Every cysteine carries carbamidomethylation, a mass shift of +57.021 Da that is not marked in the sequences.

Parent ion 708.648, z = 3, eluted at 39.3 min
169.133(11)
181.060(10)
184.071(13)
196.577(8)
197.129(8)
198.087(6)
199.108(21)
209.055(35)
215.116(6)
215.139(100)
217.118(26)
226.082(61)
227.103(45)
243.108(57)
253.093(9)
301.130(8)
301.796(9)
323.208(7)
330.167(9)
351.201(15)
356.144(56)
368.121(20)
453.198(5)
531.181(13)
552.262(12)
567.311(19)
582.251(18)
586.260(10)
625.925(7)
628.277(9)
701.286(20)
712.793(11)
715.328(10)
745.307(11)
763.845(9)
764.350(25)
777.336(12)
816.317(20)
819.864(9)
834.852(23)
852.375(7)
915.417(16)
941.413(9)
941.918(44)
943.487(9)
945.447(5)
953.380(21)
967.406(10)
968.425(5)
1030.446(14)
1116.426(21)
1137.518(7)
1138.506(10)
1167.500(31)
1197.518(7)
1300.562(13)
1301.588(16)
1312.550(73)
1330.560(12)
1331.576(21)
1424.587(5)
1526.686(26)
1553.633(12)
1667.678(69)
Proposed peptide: NQPEEPVYHDGIYHDDPV - 99%
Formula: C94H130N24O33 | Intensity explained: 47% | Backbone bonds with an ion: 11 of 17 | Protein: Outer spore wall protein RRT8 (SMACR_07593, A0A8S8ZY89) | Organism: Sordaria macrospora | Precursor neutral mass: 2122.922 Da | Stretches of unproven order: N1-Q2, P3-E5, G11-I12, H14-D15, P17-V18
Annotation:
- 215.139: y2+
- 330.167: y3+
- 582.251: y5+
- 745.307: y6+
- 915.417: y8+
- 1030.446: y9+
- 1167.500: y10+
- 1330.560: y11+
- 715.328: y12++
- 1526.686: y13+
- 763.845: y13++
- 941.413: y16++
- 243.108: b2+
- 197.129: y2-H2O+
- 1312.550: y11-H2O+
- 226.082: b2-NH3+
- 777.336: b7-NH3+
- 215.116: a2+
- 356.144: internal PEE
- 368.121: internal HDD
- 453.198: internal PEEP
- 531.181: internal YHDD
- 552.262: internal PEEPV

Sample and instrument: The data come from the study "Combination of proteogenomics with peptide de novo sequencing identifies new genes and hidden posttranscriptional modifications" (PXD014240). Taxonomy: Sordaria macrospora. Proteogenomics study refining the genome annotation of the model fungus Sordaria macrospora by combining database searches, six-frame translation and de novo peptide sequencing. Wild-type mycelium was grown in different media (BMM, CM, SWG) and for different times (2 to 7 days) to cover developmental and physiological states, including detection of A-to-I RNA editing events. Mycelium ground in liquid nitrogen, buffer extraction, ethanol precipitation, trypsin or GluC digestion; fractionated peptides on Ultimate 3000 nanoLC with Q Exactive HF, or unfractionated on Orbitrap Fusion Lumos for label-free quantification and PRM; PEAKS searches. Conditions of this sample: strain: R19027 (wild type); genotype: wild type; genome: PRJNA391581; material: mycelium; time: 7 days; medium: BMM liquid medium; method: trypsin digestion, pH 8. For digestion, trypsin was used.